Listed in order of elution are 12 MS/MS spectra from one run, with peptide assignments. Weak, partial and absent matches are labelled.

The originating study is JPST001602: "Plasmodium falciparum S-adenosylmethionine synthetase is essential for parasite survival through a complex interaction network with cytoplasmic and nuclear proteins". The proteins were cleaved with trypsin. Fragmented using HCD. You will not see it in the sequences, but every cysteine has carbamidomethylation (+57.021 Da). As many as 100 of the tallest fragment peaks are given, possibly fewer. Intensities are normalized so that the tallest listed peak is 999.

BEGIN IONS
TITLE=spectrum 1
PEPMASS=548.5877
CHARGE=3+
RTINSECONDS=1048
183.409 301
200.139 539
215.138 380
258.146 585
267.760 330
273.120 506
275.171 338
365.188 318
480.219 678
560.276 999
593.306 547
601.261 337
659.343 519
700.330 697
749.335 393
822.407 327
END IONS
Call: NLHDLSTNNNMDQK (confidence 90%)
Monoisotopic mass: 1642.7369 Da
Intensity explained: 44%
Bond coverage: 5 of 13
Order not fixed by the main ion series: N1-H3, S6-N8, N9-D12, Q13-K14
Assigned peaks:
  480.219 b4
  258.146 y2-NH3
  593.306 b5
  200.139 a2
  749.335 y6
  275.171 y2
  365.188 b3

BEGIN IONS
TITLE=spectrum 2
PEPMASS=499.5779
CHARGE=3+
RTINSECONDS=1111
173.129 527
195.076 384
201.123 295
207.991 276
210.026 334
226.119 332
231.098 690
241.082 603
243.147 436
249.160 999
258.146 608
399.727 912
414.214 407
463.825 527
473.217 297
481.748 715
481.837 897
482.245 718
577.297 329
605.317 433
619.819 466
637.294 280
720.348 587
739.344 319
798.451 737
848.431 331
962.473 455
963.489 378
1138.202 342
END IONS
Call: EEYINKDDTLEK (confidence 90%)
Monoisotopic mass: 1495.7042 Da
Intensity explained: 38%
Bond coverage: 5 of 11
Order not fixed by the main ion series: Y3-I4, D8-K12
Assigned peaks:
  482.245 y8++ iso1
  481.748 y8++
  231.098 a2
  258.146 y2-H2O
  241.082 b2-H2O
  720.348 y6
  619.819 y10++
  962.473 y8
  605.317 y5
  848.431 y7

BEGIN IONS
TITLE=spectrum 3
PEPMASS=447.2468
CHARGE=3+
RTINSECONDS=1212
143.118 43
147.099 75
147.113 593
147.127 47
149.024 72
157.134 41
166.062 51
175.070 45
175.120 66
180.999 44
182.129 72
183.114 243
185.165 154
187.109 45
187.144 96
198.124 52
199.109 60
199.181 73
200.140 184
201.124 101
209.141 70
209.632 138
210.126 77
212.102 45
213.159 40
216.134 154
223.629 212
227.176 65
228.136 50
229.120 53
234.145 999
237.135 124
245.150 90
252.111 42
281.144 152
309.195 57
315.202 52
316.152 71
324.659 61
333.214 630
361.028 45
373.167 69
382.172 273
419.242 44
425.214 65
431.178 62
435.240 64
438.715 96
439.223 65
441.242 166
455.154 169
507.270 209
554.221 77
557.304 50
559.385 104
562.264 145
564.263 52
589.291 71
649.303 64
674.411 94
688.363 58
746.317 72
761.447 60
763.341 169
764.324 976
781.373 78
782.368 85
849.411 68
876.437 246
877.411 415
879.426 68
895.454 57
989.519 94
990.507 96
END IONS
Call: QVVHDSDIIVSK (confidence 99%)
Monoisotopic mass: 1338.7143 Da
Intensity explained: 76%
Bond coverage: 8 of 11
Order not fixed by the main ion series: Q1-V2, H4-D5
Assigned peaks:
  234.145 y2
  764.324 b7-NH3
  333.214 y3
  147.113 y1
  877.411 b8-NH3
  382.172 b7-H2O++
  876.437 b8-H2O
  223.629 b4-H2O++
  507.270 y9++
  200.140 a2
  763.341 b7-H2O
  455.154 internal HDSD
  441.242 precursor-H2O+++
  216.134 y2-H2O
  185.165 internal IV-CO
  281.144 b5-H2O++
  562.264 b5-NH3
  237.135 internal VH
  559.385 y5
  201.124 internal DI-CO
  438.715 b8-H2O++
  990.507 b9-NH3
  674.411 y6
  989.519 b9-H2O
  210.126 b2-H2O
  199.181 internal II-CO
  316.152 internal SDI
  209.141 internal VH-CO
  227.176 internal II
  649.303 b6-NH3
  431.178 internal DSDI
  324.659 b6-H2O++
  761.447 y7
  309.195 b3-H2O
  229.120 internal DI
  315.202 y3-H2O
  228.136 b2
  187.109 internal VS
  213.159 internal IV

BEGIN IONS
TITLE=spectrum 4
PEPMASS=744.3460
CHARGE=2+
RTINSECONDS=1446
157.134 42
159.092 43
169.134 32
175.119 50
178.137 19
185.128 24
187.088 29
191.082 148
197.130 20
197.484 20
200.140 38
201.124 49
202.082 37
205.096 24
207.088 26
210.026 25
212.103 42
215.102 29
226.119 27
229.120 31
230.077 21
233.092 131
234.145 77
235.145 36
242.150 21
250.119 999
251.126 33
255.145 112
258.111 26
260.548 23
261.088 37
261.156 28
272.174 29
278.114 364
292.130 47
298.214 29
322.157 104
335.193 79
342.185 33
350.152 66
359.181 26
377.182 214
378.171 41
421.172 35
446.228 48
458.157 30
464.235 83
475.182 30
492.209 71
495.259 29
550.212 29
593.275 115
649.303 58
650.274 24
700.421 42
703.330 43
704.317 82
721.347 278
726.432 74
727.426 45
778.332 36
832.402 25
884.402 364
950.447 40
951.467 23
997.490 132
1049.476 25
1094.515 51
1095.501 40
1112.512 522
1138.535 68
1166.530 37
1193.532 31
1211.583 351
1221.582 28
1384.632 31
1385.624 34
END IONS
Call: YWSTTQPEFSNK (confidence 90%)
Monoisotopic mass: 1486.6729 Da
Intensity explained: 12%
Bond coverage: 5 of 11
Order not fixed by the main ion series: Y1-W2, S3-T4, T5-Q6, P7-E8, F9-S10, N11-K12
Assigned peaks:
  721.347 y6
  322.157 a2
  704.317 y6-NH3
  1138.535 y10
  350.152 b2
  159.092 Imm-W
  703.330 y6-H2O
  950.447 y8
  495.259 y4
  261.156 y2

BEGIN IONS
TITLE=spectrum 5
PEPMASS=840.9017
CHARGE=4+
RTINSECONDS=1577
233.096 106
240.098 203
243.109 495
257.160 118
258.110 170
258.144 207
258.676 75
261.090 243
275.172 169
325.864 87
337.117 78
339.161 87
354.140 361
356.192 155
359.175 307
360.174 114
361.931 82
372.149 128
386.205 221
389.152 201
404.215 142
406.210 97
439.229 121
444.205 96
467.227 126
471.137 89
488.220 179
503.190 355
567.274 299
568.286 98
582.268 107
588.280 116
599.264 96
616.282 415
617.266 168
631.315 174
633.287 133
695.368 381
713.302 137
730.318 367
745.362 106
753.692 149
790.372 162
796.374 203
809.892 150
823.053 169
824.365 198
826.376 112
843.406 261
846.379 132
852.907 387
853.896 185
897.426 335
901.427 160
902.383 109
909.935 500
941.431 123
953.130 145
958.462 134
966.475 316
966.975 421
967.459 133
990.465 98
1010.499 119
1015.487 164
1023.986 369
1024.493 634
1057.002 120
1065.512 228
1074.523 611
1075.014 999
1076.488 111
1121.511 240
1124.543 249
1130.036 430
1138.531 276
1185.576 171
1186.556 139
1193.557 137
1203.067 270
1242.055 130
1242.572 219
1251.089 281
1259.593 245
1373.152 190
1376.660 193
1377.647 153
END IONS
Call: NIMEQNINQQTDINSQLDHNISDKYEQK (confidence 99%)
Monoisotopic mass: 3359.5688 Da
Intensity explained: 68%
Bond coverage: 21 of 27
Order not fixed by the main ion series: N1-M3, N8-Q9, S15-Q16, S22-D23, Q27-K28
Assigned peaks:
  1024.493 y17++ iso1
  1074.523 y18++
  909.935 y15++
  243.109 internal QN
  1130.036 y19-NH3++
  966.975 y16++ iso1
  616.282 b5
  852.907 y14++
  695.368 y5
  1023.986 y17++
  730.318 b6
  354.140 internal EQN-H2O
  503.190 internal MEQN
  897.426 y7
  966.475 y16++
  359.175 b3
  567.274 y4
  1251.089 y21-NH3++
  1138.531 y19++
  843.406 b7
  1124.543 y9
  1259.593 y21++
  261.090 internal ME
  1065.512 y18-H2O++
  386.205 y3-H2O
  258.144 y2-NH3
  240.098 internal EQ-H2O
  389.152 internal MEQ
  1376.660 y11
  1373.152 y23++
  488.220 b4
  631.315 y10++
  258.110 internal EQ
  275.172 y2
  1015.487 y17-NH3++
  901.427 y15-NH3++
  356.192 internal QNI
  404.215 y3
  713.302 b6-NH3
  1193.557 y20-H2O++
  958.462 y24+++
  372.149 internal EQN
  1010.499 y8
  257.160 y2-H2O
  588.280 a5
  826.376 b7-NH3
  745.362 y12++
  233.096 internal ME-CO
  444.205 internal TDIN

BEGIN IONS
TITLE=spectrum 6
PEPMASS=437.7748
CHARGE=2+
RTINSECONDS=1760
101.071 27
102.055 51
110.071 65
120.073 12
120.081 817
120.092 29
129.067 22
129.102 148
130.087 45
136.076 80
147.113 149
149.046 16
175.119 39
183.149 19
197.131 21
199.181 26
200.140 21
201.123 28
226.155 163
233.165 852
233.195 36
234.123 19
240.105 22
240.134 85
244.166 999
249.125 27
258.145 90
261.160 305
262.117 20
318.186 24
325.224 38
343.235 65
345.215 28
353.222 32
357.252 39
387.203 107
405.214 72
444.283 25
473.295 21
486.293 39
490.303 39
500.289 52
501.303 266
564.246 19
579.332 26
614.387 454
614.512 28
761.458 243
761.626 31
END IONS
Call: LFIGSLPK (confidence 50%) or IFIGSIPK (confidence 50%)
Assigned peaks (best match):
  244.166 y2
  233.165 a2
  120.081 Imm-F
  614.387 y6
  261.160 b2
  501.303 y5
  761.458 y7
  226.155 y2-H2O
  147.113 y1
  129.102 y1-H2O
  258.145 internal IGS
  240.134 internal IGS-H2O
  405.214 internal FIGS
  500.289 b5-H2O
  130.087 y1-NH3
  357.252 y3
  201.123 internal SL
  444.283 y4

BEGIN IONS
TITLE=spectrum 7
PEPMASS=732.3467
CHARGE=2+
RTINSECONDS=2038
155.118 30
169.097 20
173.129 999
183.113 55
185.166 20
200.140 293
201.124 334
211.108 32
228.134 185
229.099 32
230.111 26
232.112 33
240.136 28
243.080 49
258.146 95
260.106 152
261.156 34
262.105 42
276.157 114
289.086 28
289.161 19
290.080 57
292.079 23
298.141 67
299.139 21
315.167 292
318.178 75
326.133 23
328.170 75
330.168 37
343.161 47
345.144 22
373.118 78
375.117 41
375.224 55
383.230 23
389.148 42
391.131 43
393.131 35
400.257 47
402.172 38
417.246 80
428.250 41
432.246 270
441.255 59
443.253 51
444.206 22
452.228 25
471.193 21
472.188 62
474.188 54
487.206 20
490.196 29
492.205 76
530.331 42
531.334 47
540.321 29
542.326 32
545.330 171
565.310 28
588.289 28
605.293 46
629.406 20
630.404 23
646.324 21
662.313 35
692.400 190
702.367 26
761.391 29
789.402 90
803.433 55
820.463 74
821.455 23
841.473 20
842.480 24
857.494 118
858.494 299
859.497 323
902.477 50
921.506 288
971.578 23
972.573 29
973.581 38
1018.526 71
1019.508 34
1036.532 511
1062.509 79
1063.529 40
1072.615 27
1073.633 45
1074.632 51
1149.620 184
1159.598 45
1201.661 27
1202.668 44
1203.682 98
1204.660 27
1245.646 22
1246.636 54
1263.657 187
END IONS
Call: (ac)-MDICISHLYNR (confidence 90%)
Monoisotopic mass: 1462.6697 Da
Intensity explained: 5%
Bond coverage: 8 of 10
Order not fixed by the main ion series: M1-D2, N10-R11
Assigned peaks:
  789.402 y6
  1062.509 y8
  902.477 y7
  402.172 b3
  289.086 b2
  565.310 y4
  702.367 y5
  452.228 y3
  289.161 y2

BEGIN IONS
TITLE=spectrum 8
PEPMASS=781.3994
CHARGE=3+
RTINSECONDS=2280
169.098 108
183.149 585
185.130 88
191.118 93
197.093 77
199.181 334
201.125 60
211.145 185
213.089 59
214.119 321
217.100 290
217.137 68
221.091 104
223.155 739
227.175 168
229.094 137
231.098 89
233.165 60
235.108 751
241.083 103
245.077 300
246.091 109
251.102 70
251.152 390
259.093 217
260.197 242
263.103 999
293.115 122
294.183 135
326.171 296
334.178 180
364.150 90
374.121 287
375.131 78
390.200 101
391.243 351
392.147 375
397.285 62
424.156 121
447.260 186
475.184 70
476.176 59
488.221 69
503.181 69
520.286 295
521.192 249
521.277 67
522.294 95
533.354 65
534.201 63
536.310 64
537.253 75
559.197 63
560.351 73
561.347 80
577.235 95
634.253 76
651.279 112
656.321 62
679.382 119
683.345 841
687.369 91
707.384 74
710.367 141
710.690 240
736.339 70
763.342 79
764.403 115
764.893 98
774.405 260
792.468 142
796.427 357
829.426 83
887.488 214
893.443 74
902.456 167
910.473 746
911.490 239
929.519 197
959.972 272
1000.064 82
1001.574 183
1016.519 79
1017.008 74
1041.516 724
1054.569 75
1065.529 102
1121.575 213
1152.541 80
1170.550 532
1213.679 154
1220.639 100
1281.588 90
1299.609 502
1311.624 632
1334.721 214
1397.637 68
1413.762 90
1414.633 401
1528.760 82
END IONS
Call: VNPIDFENAEGNLHLANSLFK (confidence 90%)
Monoisotopic mass: 2341.1703 Da
Intensity explained: 11%
Bond coverage: 11 of 20
Order not fixed by the main ion series: V1-N2, F6-E7, A9-E10, G11-L13, A16-L19, F20-K21
Assigned peaks:
  214.119 b2
  959.972 y17++
  929.519 y8
  902.456 y16++
  1213.679 y11
  792.468 y7
  710.367 y19+++
  294.183 y2
  679.382 y6
  764.403 y14++
  1413.762 y13
  1016.519 y18++
  197.093 b2-NH3
  893.443 y16-H2O++
  707.384 y13++
  521.277 b5-H2O
Probable co-eluting peptide: FDEEMNIYEMLK (2+, m/z 781.35): y2 260.197, b2 263.103, b3 392.147, y4 520.286, b4 521.192, y5 683.345, y6 796.427, y7 910.473, y8 1041.516, y10 1299.609, y11 1414.633

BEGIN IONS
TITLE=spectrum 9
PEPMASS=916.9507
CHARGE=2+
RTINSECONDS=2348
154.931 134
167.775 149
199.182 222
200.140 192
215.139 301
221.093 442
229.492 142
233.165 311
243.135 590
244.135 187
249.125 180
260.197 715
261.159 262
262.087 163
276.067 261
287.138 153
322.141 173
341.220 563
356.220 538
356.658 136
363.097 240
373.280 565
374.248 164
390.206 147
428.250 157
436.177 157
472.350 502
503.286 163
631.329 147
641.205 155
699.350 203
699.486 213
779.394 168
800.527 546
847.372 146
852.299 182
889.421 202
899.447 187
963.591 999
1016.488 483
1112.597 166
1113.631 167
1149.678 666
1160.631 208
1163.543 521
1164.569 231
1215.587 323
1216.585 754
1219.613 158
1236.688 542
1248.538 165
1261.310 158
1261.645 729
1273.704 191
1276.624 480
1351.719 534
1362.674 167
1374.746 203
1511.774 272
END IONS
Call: YGTCDSWYTNIVLLK (confidence 99%)
Monoisotopic mass: 1831.8815 Da
Intensity explained: 37%
Bond coverage: 11 of 14
Order not fixed by the main ion series: Y1-G2, N10-I11, L14-K15
Assigned peaks:
  963.591 y8
  260.197 y2
  1149.678 y9
  373.280 y3
  800.527 y7
  1236.688 y10
  1351.719 y11
  472.350 y4
  221.093 b2
  1511.774 y12
  363.097 internal CDS
  699.486 y6
  852.299 b7-H2O
  322.141 b3
  428.250 internal TNIV
Probable co-eluting peptide: RIDFSPNGEFLITPSGIQFEQVEK (3+, m/z 917.81): y4 503.286, y6 779.394, b9 1016.488, y11 1261.645

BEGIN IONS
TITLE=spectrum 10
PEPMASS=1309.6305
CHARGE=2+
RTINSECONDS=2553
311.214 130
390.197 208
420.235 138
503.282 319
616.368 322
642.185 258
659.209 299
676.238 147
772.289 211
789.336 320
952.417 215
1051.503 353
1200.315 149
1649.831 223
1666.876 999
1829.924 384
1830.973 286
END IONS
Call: SDMNNNIYPNTFDTYLVILNEK (confidence 90%)
Monoisotopic mass: 2617.2370 Da
Intensity explained: 63%
Bond coverage: 6 of 21
Order not fixed by the main ion series: S1-N6, P9-V17, N20-K22
Assigned peaks:
  1666.876 y14
  1829.924 y15
  616.368 y5
  503.282 y4
  659.209 b6-NH3
  1649.831 y14-NH3
  772.289 b7-NH3
  390.197 y3
  676.238 b6

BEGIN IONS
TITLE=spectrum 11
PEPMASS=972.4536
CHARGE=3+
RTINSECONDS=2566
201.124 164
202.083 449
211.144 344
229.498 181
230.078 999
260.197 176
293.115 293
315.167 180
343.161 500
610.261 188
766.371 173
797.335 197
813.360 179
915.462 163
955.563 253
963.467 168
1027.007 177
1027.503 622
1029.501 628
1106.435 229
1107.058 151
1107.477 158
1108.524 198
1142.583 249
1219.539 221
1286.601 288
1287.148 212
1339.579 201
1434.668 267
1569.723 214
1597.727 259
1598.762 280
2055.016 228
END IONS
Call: NDKFNDEENLVYEYINNYTNYLK (confidence 90%)
Monoisotopic mass: 2914.3297 Da
Intensity explained: 49%
Bond coverage: 10 of 22
Order not fixed by the main ion series: N1-D2, K3-E7, E8-N9, E13-Y14, N17-Y21, L22-K23
Assigned peaks:
  230.078 b2
  1029.501 y8
  202.083 a2
  293.115 internal YE
  1434.668 y11
  1597.727 y12
  1142.583 y9
  1106.435 b9
  1219.539 b10
  797.335 b13-NH3++
  610.261 b10++
  1027.007 y16++
  260.197 y2
  915.462 y7

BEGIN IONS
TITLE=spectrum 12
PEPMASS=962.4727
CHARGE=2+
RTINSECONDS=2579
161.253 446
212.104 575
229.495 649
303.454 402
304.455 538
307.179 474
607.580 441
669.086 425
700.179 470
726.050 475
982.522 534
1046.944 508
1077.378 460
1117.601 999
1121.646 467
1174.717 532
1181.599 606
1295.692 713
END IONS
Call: NPLFFYCPGLEYYIK (confidence 60%)
Assigned peaks:
  212.104 b2
  982.522 y8
  307.179 b3-H2O